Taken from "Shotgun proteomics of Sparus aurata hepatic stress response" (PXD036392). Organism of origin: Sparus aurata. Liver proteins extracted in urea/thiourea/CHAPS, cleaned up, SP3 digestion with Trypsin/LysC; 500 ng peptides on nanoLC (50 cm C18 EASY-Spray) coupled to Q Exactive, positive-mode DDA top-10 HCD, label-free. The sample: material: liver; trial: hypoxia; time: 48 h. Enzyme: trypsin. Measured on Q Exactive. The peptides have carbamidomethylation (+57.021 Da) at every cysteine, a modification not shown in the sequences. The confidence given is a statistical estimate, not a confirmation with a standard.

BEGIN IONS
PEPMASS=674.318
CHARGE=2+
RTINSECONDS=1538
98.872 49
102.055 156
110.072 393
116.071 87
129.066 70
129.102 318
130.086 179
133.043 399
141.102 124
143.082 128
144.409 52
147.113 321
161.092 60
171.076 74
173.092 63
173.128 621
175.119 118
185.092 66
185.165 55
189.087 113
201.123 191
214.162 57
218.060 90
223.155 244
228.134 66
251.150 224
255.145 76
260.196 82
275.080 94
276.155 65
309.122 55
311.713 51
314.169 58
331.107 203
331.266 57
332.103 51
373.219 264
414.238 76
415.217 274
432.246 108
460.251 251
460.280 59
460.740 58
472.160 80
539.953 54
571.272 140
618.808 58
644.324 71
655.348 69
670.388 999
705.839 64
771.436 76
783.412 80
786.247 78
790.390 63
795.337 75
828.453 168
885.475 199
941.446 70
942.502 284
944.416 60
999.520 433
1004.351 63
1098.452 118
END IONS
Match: STCGGGGTPLSPTR (0.99)
Calculated mass: 1346.6249 Da; Explained intensity: 41%; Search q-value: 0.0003; Protein: Lamin B1 (LMNB1, A0A671VN47); Residues: 13-26; Organism: Sparus aurata; Precursor neutral mass: 1346.621 Da
Peak annotations: 133.043 [immonium C(cam)] | 161.092 [a2] | 171.076 [b2-H2O] | 175.119 [y1] | 189.087 [b2] | 275.080 [int. CGG] | 331.107 [b3-H2O] | 332.103 [int. CGGG] | 373.219 [y3] | 460.251 [y4] | 571.272 [y12-H2O++] | 670.388 [y6] | 771.436 [y7] | 828.453 [y8] | 885.475 [y9] | 942.502 [y10] | 999.520 [y11]